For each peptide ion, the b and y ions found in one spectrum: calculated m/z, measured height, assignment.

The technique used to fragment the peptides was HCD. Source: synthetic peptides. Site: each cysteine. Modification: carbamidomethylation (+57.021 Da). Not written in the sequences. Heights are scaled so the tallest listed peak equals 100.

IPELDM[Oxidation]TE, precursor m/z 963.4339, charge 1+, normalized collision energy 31
211.144 26 b2
340.187 100 b3
396.144 15 y3
453.271 23 b4
511.170 11 y4
568.298 59 b5
624.255 16 y5
715.333 20 b6
816.381 7 b7
850.350 78 y7

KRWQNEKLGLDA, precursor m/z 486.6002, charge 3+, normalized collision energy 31
205.082 100 y2
236.145 4 b3^2+
285.203 8 b2
300.174 3 b4^2+
318.166 2 y3
421.717 7 b6^2+
430.230 6 y8^2+
485.764 31 b7^2+
488.271 2 y5
542.307 41 b8^2+
570.817 64 b9^2+
599.341 16 b4
616.366 18 y6
627.359 62 b10^2+
665.349 14 y11^2+
684.873 63 b11^2+
713.384 7 b5
745.409 10 y7
842.427 43 b6
859.452 31 y8
970.522 14 b7

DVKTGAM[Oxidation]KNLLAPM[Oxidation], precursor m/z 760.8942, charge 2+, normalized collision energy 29
166.053 7 y1
263.106 100 y2
334.143 18 y3
343.198 1 b3
444.245 3 b4
629.845 3 b12^2+
653.846 6 y12^2+
678.371 2 b13^2+
703.381 3 y13^2+
719.339 1 b7
1074.561 2 b10
1077.543 2 y10
1178.591 2 y11
1187.645 6 b11
1258.682 22 b12

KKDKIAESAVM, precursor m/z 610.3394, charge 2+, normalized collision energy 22
150.058 4 y1
249.127 7 y2
257.197 2 b2
372.224 2 b3
407.196 1 y4
486.280 12 b9^2+
535.814 100 b10^2+
546.292 3 y10^2+
607.276 1 y6
613.403 3 b5
684.440 1 b6
813.483 2 b7
963.482 1 y9
971.552 4 b9
1070.620 2 b10
1091.577 2 y10

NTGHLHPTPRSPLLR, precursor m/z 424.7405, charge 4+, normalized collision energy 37
175.119 34 y1
216.098 4 b2
249.674 2 y4^2+
288.203 5 y2
346.214 8 y9^3+
391.900 1 y10^3+
401.287 4 y3
410.178 2 b4
419.767 76 y7^2+
470.290 24 y8^2+
475.281 22 y12^3+
494.288 1 y13^3+
498.340 11 y4
518.817 100 y9^2+
523.262 2 b5
585.372 13 y5
587.346 52 y10^2+
643.888 30 y11^2+
712.418 2 y12^2+
838.526 2 y7
1036.626 3 y9

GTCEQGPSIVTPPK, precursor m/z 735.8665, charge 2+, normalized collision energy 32
147.113 4 y1
159.076 4 b2
244.166 16 y2
319.107 8 b3
341.218 100 y3
442.266 24 y4
448.150 7 b4
541.334 6 y5
576.208 3 b5
633.230 2 b6
654.419 2 y6
656.832 2 y12^2+
741.451 1 y7
838.503 19 y8
895.525 42 y9
1023.583 12 y10
1130.515 1 b11
1152.626 9 y11
1312.657 1 y12